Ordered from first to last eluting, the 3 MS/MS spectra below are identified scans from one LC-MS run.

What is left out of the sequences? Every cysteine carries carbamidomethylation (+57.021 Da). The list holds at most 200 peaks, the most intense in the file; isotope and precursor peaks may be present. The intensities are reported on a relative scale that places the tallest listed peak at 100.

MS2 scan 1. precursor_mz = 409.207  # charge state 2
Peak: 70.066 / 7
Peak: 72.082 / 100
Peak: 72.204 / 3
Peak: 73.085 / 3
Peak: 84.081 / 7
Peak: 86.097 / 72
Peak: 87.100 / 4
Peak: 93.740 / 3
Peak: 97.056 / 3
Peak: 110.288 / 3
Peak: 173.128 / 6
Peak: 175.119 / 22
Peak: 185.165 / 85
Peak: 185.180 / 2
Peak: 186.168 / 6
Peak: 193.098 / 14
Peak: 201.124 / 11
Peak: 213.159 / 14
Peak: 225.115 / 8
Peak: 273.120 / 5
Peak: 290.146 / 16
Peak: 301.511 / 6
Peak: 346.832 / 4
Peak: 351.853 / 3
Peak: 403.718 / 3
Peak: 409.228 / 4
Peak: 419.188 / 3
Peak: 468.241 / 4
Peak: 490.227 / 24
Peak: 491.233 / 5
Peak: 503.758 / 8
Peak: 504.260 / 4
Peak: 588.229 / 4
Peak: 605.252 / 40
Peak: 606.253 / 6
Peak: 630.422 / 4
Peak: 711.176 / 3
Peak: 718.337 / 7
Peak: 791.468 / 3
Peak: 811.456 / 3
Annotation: y1 +R = 175.119; y2 +D = 290.146; y3 +E = 419.188; y4 +A = 490.227; y5 +D = 605.252; y6 +L = 718.337; b2 +VL = 213.159; y2-NH3 = 273.120; y5-NH3 = 588.229; a2 = 185.165; immonium V = 72.082; immonium L/I = 86.097; immonium V 13C = 73.085; immonium L/I 13C = 87.100; a2 13C = 186.168; y4 13C = 491.233; y5 13C = 606.253
Interpretation: VLDAEDR
Est. probability: 99%

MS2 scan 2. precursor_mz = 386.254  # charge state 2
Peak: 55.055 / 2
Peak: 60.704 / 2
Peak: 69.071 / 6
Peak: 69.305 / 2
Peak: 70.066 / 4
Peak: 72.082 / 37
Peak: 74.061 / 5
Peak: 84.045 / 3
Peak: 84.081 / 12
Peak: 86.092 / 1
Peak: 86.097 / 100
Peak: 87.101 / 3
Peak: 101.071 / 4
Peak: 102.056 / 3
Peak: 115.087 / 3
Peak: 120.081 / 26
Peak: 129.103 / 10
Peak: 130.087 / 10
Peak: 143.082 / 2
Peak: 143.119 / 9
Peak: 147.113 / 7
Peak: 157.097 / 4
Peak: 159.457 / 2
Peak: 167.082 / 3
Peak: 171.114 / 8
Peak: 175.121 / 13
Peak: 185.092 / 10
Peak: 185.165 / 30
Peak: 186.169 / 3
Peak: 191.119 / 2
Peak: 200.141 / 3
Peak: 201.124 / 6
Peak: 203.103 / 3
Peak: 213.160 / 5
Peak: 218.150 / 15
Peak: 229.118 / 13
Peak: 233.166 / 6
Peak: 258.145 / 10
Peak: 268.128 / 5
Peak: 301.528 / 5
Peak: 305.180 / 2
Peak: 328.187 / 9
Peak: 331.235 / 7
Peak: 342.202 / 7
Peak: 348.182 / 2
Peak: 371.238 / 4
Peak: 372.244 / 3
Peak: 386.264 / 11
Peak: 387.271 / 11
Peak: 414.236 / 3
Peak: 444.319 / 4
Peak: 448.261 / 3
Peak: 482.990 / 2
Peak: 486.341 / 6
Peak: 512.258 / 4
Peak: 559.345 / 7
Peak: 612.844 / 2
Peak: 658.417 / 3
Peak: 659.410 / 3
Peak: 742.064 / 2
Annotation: y1 +K = 147.113; y2 +A = 218.150; y3 +L = 331.235; y4 +L = 444.319; y5 +D = 559.345; y6 +V = 658.417; b2 +IV = 213.160; b3 +D = 328.187; y1-H2O = 129.103; y1-NH3 = 130.087; y2-H2O = 200.141; y2-NH3 = 201.124; a2 = 185.165; int. DL = 229.118; int. DLL = 342.202; immonium V = 72.082; immonium K-NH3 = 84.081; immonium L/I = 86.097; immonium L/I 13C = 87.101; a2 13C = 186.169
Interpretation: IVDLLAK
Est. probability: 99%

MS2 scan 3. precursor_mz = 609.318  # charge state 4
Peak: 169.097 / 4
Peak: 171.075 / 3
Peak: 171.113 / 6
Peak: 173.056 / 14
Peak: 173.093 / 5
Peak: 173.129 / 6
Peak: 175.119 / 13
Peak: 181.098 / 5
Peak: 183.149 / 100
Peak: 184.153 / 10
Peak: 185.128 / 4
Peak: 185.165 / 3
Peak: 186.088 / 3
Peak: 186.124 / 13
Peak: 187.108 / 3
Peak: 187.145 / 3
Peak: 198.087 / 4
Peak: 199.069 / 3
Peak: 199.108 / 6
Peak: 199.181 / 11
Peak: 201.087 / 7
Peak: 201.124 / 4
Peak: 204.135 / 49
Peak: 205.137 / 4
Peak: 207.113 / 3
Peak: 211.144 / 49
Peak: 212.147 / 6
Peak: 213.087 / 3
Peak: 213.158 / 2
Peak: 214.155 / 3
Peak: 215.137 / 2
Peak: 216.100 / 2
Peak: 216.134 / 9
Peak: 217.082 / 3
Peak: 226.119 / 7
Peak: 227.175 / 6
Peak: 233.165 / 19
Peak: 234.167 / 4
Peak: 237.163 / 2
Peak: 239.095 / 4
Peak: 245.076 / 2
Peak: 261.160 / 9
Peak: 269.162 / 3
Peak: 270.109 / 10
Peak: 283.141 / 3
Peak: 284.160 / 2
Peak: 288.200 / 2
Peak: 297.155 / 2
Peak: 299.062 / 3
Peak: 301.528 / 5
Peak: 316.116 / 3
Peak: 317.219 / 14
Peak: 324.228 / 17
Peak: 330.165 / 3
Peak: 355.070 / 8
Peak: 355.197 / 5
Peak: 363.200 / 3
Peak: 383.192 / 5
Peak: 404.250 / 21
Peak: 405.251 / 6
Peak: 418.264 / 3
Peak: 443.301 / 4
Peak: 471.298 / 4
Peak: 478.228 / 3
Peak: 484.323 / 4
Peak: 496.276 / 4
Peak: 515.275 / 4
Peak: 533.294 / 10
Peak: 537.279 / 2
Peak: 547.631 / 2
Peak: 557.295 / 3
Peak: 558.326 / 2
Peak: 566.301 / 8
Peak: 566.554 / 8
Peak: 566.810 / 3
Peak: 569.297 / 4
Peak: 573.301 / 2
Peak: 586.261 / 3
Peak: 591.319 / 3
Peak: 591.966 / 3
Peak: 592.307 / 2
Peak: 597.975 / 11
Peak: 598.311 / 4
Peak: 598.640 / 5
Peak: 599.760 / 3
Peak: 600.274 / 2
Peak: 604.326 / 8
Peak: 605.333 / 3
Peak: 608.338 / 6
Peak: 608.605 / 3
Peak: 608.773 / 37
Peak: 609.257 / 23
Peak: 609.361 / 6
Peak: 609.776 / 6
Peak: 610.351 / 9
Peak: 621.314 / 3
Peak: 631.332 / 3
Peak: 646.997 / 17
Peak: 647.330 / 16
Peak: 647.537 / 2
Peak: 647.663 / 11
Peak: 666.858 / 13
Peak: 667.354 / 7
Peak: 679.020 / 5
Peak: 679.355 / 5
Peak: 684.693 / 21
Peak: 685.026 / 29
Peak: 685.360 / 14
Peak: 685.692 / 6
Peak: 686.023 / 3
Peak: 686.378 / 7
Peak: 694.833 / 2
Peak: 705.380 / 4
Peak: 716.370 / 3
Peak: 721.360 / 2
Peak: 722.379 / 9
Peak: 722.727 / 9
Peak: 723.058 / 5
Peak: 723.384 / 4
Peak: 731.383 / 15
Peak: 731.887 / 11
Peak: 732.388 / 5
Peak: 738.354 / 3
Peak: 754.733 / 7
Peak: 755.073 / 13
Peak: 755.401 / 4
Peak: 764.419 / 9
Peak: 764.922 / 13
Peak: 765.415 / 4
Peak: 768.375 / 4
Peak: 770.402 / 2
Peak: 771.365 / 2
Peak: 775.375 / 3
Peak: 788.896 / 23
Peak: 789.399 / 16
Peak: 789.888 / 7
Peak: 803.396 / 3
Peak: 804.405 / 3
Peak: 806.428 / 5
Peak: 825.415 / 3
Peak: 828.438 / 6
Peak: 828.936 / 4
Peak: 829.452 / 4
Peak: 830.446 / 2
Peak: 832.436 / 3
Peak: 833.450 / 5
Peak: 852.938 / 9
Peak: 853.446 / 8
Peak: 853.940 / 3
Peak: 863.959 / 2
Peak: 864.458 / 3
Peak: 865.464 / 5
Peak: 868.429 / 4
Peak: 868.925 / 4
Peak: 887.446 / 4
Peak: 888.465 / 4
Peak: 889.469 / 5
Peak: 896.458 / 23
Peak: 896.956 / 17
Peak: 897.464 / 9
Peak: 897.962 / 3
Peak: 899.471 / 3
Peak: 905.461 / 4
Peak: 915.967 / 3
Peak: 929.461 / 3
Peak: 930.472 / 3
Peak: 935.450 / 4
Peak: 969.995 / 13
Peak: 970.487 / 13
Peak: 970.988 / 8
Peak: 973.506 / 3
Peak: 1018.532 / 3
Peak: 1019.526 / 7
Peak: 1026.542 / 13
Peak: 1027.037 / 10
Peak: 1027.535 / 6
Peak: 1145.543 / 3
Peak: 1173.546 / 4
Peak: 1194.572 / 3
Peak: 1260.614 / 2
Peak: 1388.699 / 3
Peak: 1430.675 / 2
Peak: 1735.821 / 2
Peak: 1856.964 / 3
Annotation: y2 +GK = 204.135; y3 +L = 317.219; y4 +S = 404.250; y5 +E = 533.294; y6 +A = 604.326; y7 +T = 705.380; y8 +T = 806.428; y13++ = 666.858; y14++ +E = 731.383; y15++ +D = 788.896; y16++ +K = 852.938; y17++ +S = 896.458; y17+++ = 597.975; y18++ +F = 969.995; y18+++ = 646.997; y19++ +L = 1026.542; y19+++ = 684.693; y20+++ +I = 722.379; y21+++ +P = 754.733; y21++++ = 566.301; b2 +GD = 173.056; b3 +P = 270.109; b4 +I = 383.192; b5 +L = 496.276; b9 = 973.506; b17++ = 915.967; y2-H2O = 186.124; y2-NH3 = 187.108; y5-H2O = 515.275; y11-NH3++ = 573.301; y17-H2O++ = 887.446; a4 = 355.197; int. PIL = 324.228; int. ESL = 330.165; int. PILF = 471.298; int. FSKD = 478.228; int. PILFS = 558.326; y2 13C = 205.137; y4 13C = 405.251; y21++++ 13C = 566.554; y21++++ 13C2 = 566.810; y17+++ 13C = 598.311; y17+++ 13C2 = 598.640; y6 13C = 605.333; y18+++ 13C = 647.330; y18+++ 13C2 = 647.663; y13++ 13C = 667.354; y19+++ 13C = 685.026; y19+++ 13C2 = 685.360; y19+++ 13C3 = 685.692; y14++ 13C = 731.887; y14++ 13C2 = 732.388; y21+++ 13C = 755.073; y21+++ 13C2 = 755.401; y15++ 13C = 789.399; y16++ 13C = 853.446; y16++ 13C2 = 853.940; y17++ 13C = 896.956; y17++ 13C2 = 897.464; y17++ 13C3 = 897.962; y19++ 13C = 1027.037; y19++ 13C2 = 1027.535
Interpretation: GDPILFSKDEGIRAETTAESLGK
Est. probability: 99%

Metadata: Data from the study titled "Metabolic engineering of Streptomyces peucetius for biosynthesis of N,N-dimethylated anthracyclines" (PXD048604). Sample from Streptomyces peucetius subsp. caesius. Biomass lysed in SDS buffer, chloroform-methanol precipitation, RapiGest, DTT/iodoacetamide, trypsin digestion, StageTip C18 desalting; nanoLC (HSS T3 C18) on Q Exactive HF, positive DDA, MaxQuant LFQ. Digestion was done with trypsin. The mass spectrometer used was Q Exactive HF, with HCD as the fragmentation method.